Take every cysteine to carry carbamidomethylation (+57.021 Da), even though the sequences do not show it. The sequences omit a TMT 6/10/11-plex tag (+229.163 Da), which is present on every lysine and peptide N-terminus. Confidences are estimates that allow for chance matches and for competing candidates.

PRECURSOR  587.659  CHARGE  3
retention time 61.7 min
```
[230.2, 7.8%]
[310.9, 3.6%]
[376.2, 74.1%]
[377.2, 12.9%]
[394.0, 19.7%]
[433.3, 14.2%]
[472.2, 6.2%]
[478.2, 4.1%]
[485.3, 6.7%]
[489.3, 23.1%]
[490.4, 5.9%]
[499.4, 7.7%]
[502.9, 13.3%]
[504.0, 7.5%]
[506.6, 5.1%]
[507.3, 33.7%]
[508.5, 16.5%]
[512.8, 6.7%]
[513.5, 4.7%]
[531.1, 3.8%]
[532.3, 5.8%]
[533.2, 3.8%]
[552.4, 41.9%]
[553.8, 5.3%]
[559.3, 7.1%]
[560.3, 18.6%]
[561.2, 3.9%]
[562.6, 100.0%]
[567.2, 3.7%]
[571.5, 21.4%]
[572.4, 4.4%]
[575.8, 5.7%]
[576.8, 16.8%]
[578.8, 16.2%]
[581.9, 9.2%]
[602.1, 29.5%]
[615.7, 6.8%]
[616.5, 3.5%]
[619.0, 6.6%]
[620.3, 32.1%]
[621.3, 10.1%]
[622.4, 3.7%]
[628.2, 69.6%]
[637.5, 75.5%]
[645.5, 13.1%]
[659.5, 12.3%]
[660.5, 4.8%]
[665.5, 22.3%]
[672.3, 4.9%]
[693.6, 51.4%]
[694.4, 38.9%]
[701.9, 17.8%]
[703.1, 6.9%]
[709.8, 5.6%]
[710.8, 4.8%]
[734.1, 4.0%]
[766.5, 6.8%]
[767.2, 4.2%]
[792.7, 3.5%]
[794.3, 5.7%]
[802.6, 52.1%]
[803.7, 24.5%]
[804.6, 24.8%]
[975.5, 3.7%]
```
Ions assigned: no ion series assigned
Top hit: no confident match

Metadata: The biological material was derived from Homo sapiens. The sample: material: cells (streptavidin-enriched proximity-labeled proteins); genotype: doxycycline-inducible AT1R-APEX overexpression; extract: biotin-streptavidin enrichment; method: TMT multiplexed labeling, Orbitrap. The peptides result from digestion with trypsin. Which fragmentation method? CID. Fragment tolerance: 0.5 m/z.